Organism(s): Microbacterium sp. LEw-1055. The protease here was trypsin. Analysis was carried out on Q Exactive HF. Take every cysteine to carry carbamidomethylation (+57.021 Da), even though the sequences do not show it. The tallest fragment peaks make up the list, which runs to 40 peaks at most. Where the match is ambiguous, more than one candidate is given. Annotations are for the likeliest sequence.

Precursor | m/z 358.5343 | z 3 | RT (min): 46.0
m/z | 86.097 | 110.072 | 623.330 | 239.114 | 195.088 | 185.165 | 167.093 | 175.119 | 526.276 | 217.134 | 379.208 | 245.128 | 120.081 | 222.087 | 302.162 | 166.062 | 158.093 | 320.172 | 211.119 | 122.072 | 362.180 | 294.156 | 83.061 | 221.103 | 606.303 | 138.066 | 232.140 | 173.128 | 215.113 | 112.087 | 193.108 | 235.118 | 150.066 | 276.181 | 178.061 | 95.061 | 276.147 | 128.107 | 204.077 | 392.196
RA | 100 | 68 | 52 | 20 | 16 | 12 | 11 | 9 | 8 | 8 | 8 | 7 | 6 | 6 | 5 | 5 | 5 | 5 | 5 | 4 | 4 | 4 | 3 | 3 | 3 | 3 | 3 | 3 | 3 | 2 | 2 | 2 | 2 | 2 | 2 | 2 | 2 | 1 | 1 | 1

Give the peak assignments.
| m/z | ion |
|---|---|
| 175.119 | y1 +R |
| 232.140 | y2 +G |
| 379.208 | y3 +F |
| 526.276 | y4 +F |
| 623.330 | y5 +P |
| 158.093 | y1-NH3 |
| 215.113 | y2-NH3 |
| 362.180 | y3-NH3 |
| 606.303 | y5-NH3 |
| 217.134 | b4-H2O++ |
| 185.165 | a2 |
| 211.119 | internal TH-CO |
| 221.103 | internal TH-H2O |
| 235.118 | internal HP |
| 239.114 | internal TH |
| 245.128 | internal PF |
| 392.196 | internal PFF |
| 86.097 | imm(L/I) |
| 110.072 | imm(H) |
| 112.087 | imm(R-NH3) |
| 120.081 | imm(F) |

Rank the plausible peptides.
  IVTHPFFGR (0.99)

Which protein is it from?
Elongation factor G (fusA, A0A4Y3QGD4, Microbacterium testaceum), residues 324 to 332.

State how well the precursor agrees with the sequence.
-0.7 ppm, based on a calculated m/z of 358.5345.

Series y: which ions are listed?
y1, y2, y3, y4 and y5.